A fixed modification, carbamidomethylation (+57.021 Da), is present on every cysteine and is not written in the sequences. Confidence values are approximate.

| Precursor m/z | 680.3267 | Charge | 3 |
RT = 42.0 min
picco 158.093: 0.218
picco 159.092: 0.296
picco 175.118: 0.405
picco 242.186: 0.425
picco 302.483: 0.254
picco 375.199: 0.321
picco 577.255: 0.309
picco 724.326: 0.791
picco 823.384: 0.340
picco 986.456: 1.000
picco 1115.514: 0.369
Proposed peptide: LKWSNSAHEYVFSDAER
Probability correct: 0.99
Modifications: none
Molecular formula: C91H131N25O29
Monoisotopic mass: 2037.9545 Da
Share of listed intensity explained: 80%
Protein match: DNA gyrase subunit B (gyrB, A0AAJ5VBE1)
Explained peaks:
y8+	986.456
y6+	724.326
b2+	242.186
y1+	175.118
y3+	375.199
y5+	577.255
imm(W)	159.092
y1-NH3+	158.093

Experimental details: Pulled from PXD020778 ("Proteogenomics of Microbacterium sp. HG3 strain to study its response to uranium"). The sample comes from Microbacterium sp. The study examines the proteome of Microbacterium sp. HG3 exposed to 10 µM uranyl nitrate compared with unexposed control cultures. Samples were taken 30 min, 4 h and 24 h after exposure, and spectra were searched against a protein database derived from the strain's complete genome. Conditions of this sample: strain: HG3. Protein digestion was performed with trypsin. Measurements were performed with Q Exactive HF as the instrument.